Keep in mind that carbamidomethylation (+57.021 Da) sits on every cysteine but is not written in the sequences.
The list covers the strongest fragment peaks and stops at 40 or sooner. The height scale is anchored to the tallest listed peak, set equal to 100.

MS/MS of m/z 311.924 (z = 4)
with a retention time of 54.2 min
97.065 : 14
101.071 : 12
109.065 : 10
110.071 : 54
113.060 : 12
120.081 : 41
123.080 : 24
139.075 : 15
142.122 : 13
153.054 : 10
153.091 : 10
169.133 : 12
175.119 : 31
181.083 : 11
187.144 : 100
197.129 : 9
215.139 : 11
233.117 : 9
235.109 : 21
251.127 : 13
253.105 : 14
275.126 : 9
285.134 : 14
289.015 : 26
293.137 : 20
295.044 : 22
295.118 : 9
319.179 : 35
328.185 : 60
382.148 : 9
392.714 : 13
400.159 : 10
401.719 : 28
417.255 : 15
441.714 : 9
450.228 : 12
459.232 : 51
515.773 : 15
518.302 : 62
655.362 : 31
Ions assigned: 175.119: y1 +R; 417.255: y3 +NK; 518.302: y4 +T; 655.362: y5 +H; 328.185: y5(2+); 401.719: y6(2+) +F; 459.232: y7(2+) +D; 515.773: y8(2+) +L; 215.139: b2 +LT; 319.179: y5-H2O(2+); 392.714: y6-H2O(2+); 450.228: y7-H2O(2+); 197.129: b2-H2O; 187.144: a2; 285.134: int. FH; 400.159: int. DFH; 110.071: imm H; 120.081: imm F
Possible peptides:
1) LTLDFHTNKR: near certain
PTMs: none | Formula: C55H89N17O16 | Calculated mass: 1243.6673 Da | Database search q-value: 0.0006 | Neutral mass: 1243.667 Da | Order not fixed by the main ion series: L1-T2, N8-K9

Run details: Sample details: organism: bacterioplankton community (unclassified bacteria); material: seawater, 0.2-3 µm filter fraction (free-living bacteria); setting: coastal North Sea, 1 m depth, spring phytoplankton bloom; time: sampling day 7; time of day: 9 pm (late); fraction: gel slice 20. Protease for the digest: trypsin. MS instrument: Q Exactive | fragmentation: HCD.